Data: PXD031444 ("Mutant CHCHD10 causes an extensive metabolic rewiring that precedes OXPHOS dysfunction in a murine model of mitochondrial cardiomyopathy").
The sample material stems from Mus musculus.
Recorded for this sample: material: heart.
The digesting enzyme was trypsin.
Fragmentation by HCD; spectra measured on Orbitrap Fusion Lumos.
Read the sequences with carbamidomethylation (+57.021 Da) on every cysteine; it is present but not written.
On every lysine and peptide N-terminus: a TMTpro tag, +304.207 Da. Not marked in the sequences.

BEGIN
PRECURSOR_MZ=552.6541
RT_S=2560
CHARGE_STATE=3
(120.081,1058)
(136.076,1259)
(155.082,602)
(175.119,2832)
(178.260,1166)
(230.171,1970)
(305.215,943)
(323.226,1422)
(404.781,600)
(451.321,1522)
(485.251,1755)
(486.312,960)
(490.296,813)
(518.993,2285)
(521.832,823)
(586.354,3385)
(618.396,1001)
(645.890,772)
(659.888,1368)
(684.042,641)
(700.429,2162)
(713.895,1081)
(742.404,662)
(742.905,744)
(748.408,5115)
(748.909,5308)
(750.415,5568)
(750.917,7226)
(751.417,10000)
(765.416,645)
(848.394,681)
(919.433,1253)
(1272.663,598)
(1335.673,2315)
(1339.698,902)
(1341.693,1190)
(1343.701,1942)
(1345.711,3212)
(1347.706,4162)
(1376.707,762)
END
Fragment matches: 175.119 y1, 485.251 y3, 848.394 y6, 919.433 y7, 404.781 b2++, 486.312 b3++, 521.832 b4++, 586.354 b5++, 659.888 b6++, 120.081 immonium F, 136.076 immonium Y, 305.215 cleaved tag
Proposed peptide: KAYAEFYR - 99%
PTMs: only the fixed ones
Formula: C66[13C]14H120N14[15N]4O19
Calculated monoisotopic mass: 1654.9328 Da
Error: +4.6 ppm
Matched intensity: 20%
Taxon: Mus musculus
Observed mass: 1654.940 Da
Stretches of unproven order: none